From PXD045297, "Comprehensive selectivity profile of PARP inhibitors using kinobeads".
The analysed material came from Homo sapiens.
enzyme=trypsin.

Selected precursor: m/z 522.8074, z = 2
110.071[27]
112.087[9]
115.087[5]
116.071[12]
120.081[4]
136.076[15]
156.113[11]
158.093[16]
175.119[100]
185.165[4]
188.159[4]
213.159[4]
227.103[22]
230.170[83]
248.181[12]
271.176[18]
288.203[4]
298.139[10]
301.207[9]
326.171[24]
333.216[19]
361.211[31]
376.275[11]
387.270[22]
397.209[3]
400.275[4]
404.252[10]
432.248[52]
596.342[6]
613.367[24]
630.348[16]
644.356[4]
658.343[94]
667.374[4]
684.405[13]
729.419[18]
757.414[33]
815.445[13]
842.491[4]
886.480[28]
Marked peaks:
175.119 → y(1)
288.203 → y(2)
387.270 → y(3)
613.367 → y(5)
684.405 → y(6)
361.211 → b(1)
432.248 → b(2)
658.343 → b(4)
757.414 → b(5)
158.093 → y(1)-NH3
271.176 → y(2)-NH3
596.342 → y(5)-NH3
667.374 → y(6)-NH3
333.216 → a(1)
404.252 → a(2)
630.348 → a(4)
729.419 → a(5)
185.165 → int. VI-CO
213.159 → int. VI
227.103 → int. PE
298.139 → int. APE
326.171 → int. PEV
397.209 → int. APEV
112.087 → R-NH3 immonium
230.170 → whole tag
Candidate sequences: {"[TMT6plex]-MAPEVIR": "uncertain, 45%", "[TMT6plex]-MAPEVLR": "uncertain, 45%"}
Mass alone cannot separate the I and L versions.
Measured neutral mass: 1043.600 Da